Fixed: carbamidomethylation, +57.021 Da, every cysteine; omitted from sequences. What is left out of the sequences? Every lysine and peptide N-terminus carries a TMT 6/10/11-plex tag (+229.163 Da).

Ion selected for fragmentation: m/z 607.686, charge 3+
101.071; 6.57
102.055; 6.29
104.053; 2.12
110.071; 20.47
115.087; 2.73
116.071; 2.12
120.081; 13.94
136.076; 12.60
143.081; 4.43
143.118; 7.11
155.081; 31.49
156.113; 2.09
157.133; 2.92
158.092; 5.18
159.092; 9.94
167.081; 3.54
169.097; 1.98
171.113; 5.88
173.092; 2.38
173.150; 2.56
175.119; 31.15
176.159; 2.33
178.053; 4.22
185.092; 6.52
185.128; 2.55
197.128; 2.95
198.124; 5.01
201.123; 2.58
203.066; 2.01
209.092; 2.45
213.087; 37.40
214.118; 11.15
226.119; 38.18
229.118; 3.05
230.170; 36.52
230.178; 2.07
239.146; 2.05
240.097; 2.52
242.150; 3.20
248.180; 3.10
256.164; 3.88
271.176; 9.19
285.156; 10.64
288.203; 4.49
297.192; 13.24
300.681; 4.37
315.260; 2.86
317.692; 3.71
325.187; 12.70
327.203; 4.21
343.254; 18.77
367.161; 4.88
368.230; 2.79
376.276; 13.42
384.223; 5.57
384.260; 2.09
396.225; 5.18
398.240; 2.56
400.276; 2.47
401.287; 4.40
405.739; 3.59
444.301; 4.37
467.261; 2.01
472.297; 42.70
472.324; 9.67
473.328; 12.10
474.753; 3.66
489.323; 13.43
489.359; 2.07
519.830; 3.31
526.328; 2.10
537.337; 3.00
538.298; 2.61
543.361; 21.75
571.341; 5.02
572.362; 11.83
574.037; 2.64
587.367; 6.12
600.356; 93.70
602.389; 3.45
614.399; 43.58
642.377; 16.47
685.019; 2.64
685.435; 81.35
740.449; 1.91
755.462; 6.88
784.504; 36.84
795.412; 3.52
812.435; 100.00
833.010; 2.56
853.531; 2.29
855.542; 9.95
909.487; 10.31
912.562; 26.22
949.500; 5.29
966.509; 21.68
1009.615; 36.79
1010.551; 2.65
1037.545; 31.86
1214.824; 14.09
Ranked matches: {"LEQPDPGAVAAAAILR": 0.99}
Theoretical neutral mass: 1820.0359 Da
Explained intensity: 77%
Backbone bonds with an ion: 14 of 15
Protein match: Triokinase/FMN cyclase (TKFC, Q3LXA3)
Residues: 552-567
Organism: Homo sapiens
Measured neutral mass: 1820.036 Da
Peak identities:
101.071	imm. Q
102.055	imm. E
115.087	int. AA-CO
143.081	int. AA
143.118	int. AV-CO
155.081	int. PG
157.133	int. AI-CO
158.092	y(1)-NH3
171.113	int. AV
175.119	y(1)
185.092	int. PD-CO
185.128	int. AI
198.124	int. QP-CO
213.087	int. PD
214.118	int. AAA
226.119	int. QP
230.170	cleaved tag
242.150	int. AVA
256.164	int. AAI
271.176	y(2)-NH3
285.156	int. AAAA
288.203	y(2)
315.260	a(1)
325.187	int. PGAV
327.203	int. AAAI
343.254	b(1)
367.161	int. PDPG
384.260	y(3)-NH3
396.225	int. PGAVA
401.287	y(3)
444.301	a(2)
467.261	int. PGAVAA
472.297	b(2)
472.324	y(4)
543.361	y(5)
572.362	a(3)
600.356	b(3)
614.399	y(6)
685.435	y(7)
784.504	y(8)
795.412	b(5)-NH3
812.435	b(5)
855.542	y(9)
909.487	b(6)
912.562	y(10)
966.509	b(7)
1009.615	y(11)
1037.545	b(8)

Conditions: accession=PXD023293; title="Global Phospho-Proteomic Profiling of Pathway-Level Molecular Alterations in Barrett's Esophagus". Sampled organism(s): Homo sapiens. Sample conditions: material: esophageal biopsy; multiplexed: Barrett's esophagus, paired adjacent normal and non-Barrett's control biopsies. The digesting enzyme was trypsin. Spectrometer: Q Exactive HF-X. The software merged each recognised isotope cluster into one peak at charge 1.